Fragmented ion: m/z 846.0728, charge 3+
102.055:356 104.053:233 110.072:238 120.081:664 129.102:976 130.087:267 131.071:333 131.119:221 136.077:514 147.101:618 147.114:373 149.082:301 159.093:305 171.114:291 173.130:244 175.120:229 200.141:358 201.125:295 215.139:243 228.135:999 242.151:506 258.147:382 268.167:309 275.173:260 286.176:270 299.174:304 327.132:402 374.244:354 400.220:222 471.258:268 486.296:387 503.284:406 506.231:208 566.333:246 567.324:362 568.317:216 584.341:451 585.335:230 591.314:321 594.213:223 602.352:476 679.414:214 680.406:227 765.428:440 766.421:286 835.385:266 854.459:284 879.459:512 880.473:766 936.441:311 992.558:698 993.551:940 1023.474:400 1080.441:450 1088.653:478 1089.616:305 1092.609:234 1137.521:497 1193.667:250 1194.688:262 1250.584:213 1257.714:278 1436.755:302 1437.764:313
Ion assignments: 102.055: imm(E), 104.053: imm(M), 159.093: imm(W), 175.120: y1, 242.151: b2, 591.314: y5, 835.385: y7, 854.459: b7, 936.441: y8, 1023.474: y9, 1137.521: y10, 1250.584: y11
Likeliest peptide: LQIEQLEWDMLNSTDETEVSR (90%)
Precursor error: +6.6 ppm
Bonds covered: 9 of 20
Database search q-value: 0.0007
Protein's organism: Saccharomyces cerevisiae
Order not shown by the fragments: L1-Q2, I3-E7, W8-M10, D15-E16, T17-S20

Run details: This one is from Saccharomyces cerevisiae. Recorded for this sample: material: mitochondria; genotype: fmp40 deletion; method: Orbitrap Exploris 480, DDA positive mode. Proteins were subjected to digestion with trypsin. Note that fragmentation was by HCD.